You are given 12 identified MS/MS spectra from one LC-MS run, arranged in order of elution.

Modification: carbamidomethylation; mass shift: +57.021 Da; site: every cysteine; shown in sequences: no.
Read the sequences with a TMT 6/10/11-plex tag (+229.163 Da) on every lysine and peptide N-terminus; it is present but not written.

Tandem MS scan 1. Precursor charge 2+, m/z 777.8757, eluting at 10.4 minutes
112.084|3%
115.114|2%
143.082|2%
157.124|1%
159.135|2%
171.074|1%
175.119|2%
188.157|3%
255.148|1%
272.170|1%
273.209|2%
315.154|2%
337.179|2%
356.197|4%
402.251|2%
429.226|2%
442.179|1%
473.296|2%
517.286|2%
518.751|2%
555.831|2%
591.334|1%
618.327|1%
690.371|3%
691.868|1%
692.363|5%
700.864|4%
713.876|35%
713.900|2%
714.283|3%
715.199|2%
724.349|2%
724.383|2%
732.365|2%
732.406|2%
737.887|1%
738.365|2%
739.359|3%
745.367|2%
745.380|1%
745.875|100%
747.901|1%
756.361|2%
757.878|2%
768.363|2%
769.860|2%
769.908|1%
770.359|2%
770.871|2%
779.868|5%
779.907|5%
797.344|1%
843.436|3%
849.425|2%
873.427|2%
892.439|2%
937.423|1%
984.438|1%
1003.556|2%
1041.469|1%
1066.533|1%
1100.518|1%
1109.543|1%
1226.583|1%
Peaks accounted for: 745.875: precursor-CH4SO^2+; 356.197: y3-NH3; 843.436: b7-CH4SO; 873.427: y9-CH4SO; 175.119: y1; 402.251: a2; 517.286: b3; 618.327: b4; 272.170: y2; 255.148: y2-NH3; 937.423: y9
Possible peptides: {"EASTAAM(+15.99)AGM(+15.99)TPR": "90%"}

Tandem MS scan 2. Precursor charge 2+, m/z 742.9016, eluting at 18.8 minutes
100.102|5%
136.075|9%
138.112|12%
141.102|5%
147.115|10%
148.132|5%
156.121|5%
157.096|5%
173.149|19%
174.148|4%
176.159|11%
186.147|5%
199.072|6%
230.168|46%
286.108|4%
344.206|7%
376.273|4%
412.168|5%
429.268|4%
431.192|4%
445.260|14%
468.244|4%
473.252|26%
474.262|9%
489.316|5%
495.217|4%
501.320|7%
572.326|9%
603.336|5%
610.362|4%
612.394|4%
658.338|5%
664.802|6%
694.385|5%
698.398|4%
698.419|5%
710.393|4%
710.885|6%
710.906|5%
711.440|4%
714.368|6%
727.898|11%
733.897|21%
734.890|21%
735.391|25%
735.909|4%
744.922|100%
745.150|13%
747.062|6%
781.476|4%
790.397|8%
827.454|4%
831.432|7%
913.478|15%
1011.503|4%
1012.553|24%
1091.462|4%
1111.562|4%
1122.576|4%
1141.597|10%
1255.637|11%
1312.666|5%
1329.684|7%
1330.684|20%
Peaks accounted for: 230.168: intact tag; 473.252: b2; 1012.553: y7; 733.897: precursor-H2O^2+; 913.478: y6; 445.260: a2; 1141.597: y8; 136.075: immonium Y; 572.326: b3; 376.273: y1
Possible peptides: {"NEVSESYAK": "95%"}

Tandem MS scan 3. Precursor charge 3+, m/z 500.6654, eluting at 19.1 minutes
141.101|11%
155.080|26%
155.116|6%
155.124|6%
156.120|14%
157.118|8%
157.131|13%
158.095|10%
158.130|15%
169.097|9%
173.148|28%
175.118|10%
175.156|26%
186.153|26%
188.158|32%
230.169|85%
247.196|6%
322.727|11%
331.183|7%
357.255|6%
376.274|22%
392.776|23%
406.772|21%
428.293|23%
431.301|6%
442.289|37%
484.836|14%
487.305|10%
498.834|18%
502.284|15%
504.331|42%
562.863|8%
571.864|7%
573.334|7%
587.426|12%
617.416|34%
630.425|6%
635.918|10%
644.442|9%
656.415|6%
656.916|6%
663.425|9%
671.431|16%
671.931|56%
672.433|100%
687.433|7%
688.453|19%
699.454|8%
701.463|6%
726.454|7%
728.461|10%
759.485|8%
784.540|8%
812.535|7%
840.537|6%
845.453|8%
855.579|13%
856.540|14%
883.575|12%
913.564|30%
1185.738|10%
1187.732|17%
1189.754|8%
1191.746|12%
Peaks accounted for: 230.169: intact tag; 504.331: y2; 442.289: b5^2+; 617.416: y3; 913.564: y7; 376.274: y1; 406.772: b4^2+; 688.453: y4; 498.834: b6^2+; 671.431: y4-NH3; 856.540: y6; 855.579: a5; 587.426: b1; 883.575: b5; 322.727: b2^2+; 487.305: y2-NH3; 644.442: b2; 562.863: b7^2+; 784.540: a4; 759.485: y5; 812.535: b4
Possible peptides: {"KGPAAIQK": "99%"}

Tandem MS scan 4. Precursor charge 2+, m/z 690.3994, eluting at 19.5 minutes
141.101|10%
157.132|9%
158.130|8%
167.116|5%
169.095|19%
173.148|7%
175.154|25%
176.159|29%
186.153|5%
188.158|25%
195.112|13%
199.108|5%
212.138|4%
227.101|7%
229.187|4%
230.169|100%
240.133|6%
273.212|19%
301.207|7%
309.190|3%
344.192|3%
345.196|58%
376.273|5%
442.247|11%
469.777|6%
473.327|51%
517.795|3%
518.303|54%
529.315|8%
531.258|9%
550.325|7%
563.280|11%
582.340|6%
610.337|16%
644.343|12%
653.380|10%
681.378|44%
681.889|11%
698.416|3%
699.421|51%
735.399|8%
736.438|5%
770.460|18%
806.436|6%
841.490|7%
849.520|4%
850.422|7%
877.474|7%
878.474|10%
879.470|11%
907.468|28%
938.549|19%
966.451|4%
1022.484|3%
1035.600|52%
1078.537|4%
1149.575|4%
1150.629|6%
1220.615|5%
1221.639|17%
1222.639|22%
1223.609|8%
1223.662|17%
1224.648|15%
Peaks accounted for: 230.169: intact tag; 345.196: b1; 518.303: y8^2+; 1035.600: y8; 473.327: y2; 699.421: y4; 681.378: b5; 907.468: b7; 169.095: int. PA; 938.549: y7; 770.460: y5; 610.337: b4; 195.112: int. PP; 681.889: precursor-NH3^2+; 442.247: b2; 879.470: a7; 563.280: int. PPAAPE; 653.380: a5; 141.101: int. PA-CO; 841.490: y6; 227.101: int. PE; 469.777: y7^2+; 582.340: a4; 240.133: int. PAA; 199.108: int. PE-CO; 376.273: y1; 167.116: int. PP-CO
Possible peptides: {"DPPAAPEPK": "99%"}

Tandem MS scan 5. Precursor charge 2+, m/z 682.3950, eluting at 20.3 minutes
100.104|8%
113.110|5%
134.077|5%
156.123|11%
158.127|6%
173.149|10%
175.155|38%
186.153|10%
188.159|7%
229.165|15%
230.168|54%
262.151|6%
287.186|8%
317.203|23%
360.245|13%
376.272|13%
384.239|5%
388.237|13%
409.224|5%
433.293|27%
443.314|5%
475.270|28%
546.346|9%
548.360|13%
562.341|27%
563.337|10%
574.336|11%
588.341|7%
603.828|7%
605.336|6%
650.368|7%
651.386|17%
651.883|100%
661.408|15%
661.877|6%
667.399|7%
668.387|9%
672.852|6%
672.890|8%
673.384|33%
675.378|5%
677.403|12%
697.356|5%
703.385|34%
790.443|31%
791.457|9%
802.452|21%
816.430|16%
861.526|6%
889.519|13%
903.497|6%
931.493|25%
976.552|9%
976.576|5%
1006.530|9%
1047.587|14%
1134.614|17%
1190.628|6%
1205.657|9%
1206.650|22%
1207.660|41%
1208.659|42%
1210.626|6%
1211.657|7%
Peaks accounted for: 230.168: intact tag; 703.385: b5; 673.384: precursor-H2O^2+; 790.443: y5; 475.270: b3; 562.341: y3; 433.293: y2; 931.493: b7; 317.203: b1; 802.452: b6; 661.408: y4; 1047.587: y8; 889.519: y6; 388.237: b2; 376.272: y1; 360.245: a2; 574.336: b4; 546.346: a4; 976.552: y7; 903.497: a7
Possible peptides: {"SASVEVEGK": "99%"}

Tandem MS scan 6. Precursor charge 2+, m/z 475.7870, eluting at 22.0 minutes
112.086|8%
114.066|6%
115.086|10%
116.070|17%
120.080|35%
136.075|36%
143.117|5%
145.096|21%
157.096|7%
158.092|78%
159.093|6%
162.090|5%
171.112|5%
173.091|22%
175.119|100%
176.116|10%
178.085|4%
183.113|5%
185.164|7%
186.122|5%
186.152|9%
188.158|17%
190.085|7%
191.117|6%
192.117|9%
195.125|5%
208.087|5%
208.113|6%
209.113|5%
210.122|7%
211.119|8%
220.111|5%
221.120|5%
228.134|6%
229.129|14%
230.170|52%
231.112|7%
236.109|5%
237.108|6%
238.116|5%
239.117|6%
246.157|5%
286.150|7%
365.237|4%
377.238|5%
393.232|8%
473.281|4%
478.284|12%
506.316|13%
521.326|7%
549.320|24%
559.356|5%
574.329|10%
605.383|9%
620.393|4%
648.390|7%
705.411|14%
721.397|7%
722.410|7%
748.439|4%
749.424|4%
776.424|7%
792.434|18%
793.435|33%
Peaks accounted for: 175.119: y1; 158.092: y1-NH3; 230.170: intact tag; 120.080: immonium F; 549.320: b3; 229.129: y2-NH3; 705.411: b5; 478.284: b2; 574.329: y6; 112.086: immonium R-NH3; 286.150: y3-NH3; 648.390: b4; 521.326: a3; 228.134: int. AVG; 246.157: y2; 377.238: b1; 620.393: a4; 473.281: y5
Possible peptides: {"FTAVGAR": "98%"}

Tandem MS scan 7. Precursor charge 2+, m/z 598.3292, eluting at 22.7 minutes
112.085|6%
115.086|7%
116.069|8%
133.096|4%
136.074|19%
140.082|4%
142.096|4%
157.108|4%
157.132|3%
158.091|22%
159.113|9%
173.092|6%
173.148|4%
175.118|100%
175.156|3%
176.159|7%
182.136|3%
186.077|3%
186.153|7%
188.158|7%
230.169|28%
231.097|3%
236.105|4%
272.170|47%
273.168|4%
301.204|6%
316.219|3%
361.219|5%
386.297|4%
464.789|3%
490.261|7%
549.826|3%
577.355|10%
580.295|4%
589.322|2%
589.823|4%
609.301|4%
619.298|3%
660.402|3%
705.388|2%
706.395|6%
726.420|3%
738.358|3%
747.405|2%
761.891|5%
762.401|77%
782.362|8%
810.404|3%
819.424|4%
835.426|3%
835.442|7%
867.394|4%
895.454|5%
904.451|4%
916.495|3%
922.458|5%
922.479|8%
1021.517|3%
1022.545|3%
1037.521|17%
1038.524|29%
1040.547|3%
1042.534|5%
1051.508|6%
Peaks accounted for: 175.118: y1; 230.169: intact tag; 158.091: y1-NH3; 136.074: immonium Y; 577.355: b3; 782.362: y6; 922.479: b6; 835.442: b5; 490.261: y4; 112.085: immonium R-NH3; 706.395: b4; 301.204: b1; 361.219: y3; 895.454: y7; 904.451: b6-H2O; 157.108: y1-H2O; 589.823: precursor-NH3^2+; 386.297: a2; 619.298: y5; 589.322: precursor-H2O^2+
Possible peptides: {"ALYEESVR": "99%"}

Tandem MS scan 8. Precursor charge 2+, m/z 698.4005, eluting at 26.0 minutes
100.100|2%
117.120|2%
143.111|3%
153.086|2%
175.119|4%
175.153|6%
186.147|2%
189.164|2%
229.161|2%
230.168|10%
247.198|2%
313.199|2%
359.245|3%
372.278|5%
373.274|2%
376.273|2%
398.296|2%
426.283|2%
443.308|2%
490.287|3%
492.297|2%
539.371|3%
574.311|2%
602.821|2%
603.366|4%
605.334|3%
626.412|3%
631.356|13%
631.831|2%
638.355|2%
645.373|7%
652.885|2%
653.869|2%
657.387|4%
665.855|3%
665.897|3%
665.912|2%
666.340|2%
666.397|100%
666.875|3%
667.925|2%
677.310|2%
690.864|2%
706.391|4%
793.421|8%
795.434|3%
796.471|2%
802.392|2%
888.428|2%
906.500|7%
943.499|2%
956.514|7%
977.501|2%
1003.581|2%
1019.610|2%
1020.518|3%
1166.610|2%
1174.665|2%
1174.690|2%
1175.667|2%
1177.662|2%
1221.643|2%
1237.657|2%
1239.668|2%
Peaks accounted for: 666.397: precursor-CH4SO^2+; 230.168: intact tag; 793.421: y5; 956.514: b7-CH4SO; 906.500: y6; 706.391: y4; 603.366: b3; 605.334: y3; 359.245: y1-NH3; 539.371: b3-CH4SO; 1020.518: b7; 490.287: b2; 376.273: y1
Possible peptides: {"M(+15.99)LLSTNDK": "90%"}

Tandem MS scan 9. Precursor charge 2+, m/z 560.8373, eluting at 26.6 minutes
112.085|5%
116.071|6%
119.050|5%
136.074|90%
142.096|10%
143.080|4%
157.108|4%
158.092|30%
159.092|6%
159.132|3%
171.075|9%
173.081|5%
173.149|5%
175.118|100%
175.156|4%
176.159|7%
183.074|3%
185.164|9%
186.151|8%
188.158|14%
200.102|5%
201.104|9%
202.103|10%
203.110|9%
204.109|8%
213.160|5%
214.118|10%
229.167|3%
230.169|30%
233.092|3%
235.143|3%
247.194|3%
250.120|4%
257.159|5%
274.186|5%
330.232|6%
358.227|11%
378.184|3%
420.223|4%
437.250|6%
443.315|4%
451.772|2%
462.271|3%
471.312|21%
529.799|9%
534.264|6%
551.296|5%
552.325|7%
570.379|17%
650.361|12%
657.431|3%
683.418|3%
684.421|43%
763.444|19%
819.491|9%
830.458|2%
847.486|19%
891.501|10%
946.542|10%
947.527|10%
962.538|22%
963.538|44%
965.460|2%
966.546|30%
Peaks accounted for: 175.118: y1; 136.074: immonium Y; 684.421: b4; 230.169: intact tag; 158.092: y1-NH3; 471.312: b2; 763.444: y6; 847.486: b5; 570.379: b3; 650.361: y5; 358.227: b1; 214.118: int. VN; 819.491: a5; 185.164: int. LV-CO; 552.325: precursor-NH3^2+; 437.250: y3; 534.264: y4-NH3; 330.232: a1; 213.160: int. LV; 551.296: y4; 257.159: y2-NH3; 274.186: y2; 443.315: a2; 157.108: y1-H2O; 420.223: y3-NH3; 830.458: b5-NH3
Possible peptides: {"QLVNYVR": "99%"}

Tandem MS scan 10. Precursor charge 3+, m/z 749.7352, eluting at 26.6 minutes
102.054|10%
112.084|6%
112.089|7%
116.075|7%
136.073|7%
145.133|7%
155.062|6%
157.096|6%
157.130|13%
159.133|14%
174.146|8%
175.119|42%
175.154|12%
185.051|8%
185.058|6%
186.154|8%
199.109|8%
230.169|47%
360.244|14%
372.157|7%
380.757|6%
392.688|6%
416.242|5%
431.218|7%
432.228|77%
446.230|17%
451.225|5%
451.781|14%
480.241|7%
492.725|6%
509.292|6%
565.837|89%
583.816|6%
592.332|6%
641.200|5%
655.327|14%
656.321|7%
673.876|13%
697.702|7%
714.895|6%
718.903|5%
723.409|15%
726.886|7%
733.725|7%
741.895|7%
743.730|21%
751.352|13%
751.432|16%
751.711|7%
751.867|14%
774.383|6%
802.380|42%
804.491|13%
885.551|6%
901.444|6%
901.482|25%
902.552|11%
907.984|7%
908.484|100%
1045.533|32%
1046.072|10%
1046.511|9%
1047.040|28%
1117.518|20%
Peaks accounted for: 908.484: y15^2+; 565.837: y8^2+; 432.228: b2; 230.169: intact tag; 175.119: y1; 802.380: b6; 901.482: b13^2+; 743.730: precursor-H2O^3+; 1117.518: b9; 446.230: y4; 723.409: y11^2+; 655.327: b5-H2O; 451.781: y6^2+; 673.876: y10^2+; 902.552: y6; 102.054: immonium E; 509.292: y7^2+; 714.895: y11-NH3^2+; 901.444: b7; 774.383: a6
Possible peptides: {"SDPGSEVTDIDVKPSSR": "99%"}

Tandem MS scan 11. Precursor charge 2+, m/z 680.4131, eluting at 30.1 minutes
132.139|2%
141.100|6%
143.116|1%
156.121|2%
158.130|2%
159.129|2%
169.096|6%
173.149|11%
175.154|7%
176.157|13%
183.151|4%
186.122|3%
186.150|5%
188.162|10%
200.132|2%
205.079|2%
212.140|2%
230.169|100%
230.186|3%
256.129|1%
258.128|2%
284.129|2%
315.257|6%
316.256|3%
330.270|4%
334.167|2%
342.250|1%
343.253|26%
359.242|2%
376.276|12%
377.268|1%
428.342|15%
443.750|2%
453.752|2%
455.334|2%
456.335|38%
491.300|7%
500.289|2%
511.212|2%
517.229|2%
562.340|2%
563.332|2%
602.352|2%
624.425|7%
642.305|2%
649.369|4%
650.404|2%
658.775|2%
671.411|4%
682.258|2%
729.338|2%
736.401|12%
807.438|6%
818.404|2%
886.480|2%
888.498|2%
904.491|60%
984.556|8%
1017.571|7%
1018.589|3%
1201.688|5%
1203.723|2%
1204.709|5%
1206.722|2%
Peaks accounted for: 230.169: intact tag; 904.491: y7; 456.335: b2; 343.253: b1; 428.342: a2; 376.276: y1; 736.401: y5; 984.556: b8; 1017.571: y8; 491.300: y2; 624.425: b4; 807.438: y6; 141.100: int. PA-CO; 169.096: int. PA; 315.257: a1; 649.369: y4; 671.411: precursor-H2O^2+; 562.340: y3; 500.289: y8-H2O^2+; 886.480: y7-H2O; 256.129: int. PAS
Possible peptides: {"LIPASSADK": "99%"}

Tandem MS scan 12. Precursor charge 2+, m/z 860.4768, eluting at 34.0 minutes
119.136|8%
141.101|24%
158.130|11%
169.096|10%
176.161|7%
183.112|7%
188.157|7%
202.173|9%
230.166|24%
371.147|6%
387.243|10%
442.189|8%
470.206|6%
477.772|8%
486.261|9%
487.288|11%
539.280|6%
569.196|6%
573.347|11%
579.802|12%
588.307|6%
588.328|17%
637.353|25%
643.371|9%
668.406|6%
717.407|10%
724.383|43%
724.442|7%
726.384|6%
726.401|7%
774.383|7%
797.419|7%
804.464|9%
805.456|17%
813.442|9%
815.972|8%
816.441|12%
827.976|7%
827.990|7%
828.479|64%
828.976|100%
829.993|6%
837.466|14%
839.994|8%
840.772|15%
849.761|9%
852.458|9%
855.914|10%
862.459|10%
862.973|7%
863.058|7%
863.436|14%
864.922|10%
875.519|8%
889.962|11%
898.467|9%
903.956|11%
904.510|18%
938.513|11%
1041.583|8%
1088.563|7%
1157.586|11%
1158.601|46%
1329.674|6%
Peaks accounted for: 828.976: precursor-CH4SO^2+ 13C; 828.479: precursor-CH4SO^2+; 904.510: y7; 588.328: b3; 816.441: b5; 487.288: b2
Possible peptides: {"WATVEPGVM(+15.99)GAK": "85%"}

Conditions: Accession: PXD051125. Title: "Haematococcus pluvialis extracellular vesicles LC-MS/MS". The study profiles the proteins of extracellular vesicles isolated from the culture medium of the microalga Haematococcus pluvialis at three growth stages (green vegetative motile, green nonmotile, red nonmotile cyst), grown under high light and sodium acetate stress. Two biological replicates per stage were TMT-labelled, pooled, and fractionated by HPLC before LC-MS/MS. EVs isolated from culture medium; proteins extracted with an exosome protein kit, reduced with DTT, alkylated with iodoacetamide, trypsin digested, C18 desalted, TMT labelled, HPLC fractionated, LC-MS/MS, MaxQuant. The sample: organism: Haematococcus pluvialis; material: extracellular vesicles from culture medium; treatment: high light (350 µmol/m2/s) and sodium acetate (45 mM) stress; extract: exosome protein extraction kit, tryptic peptides; method: TMT labelling, HPLC fractionation, LC-MS/MS. Proteins were digested with trypsin.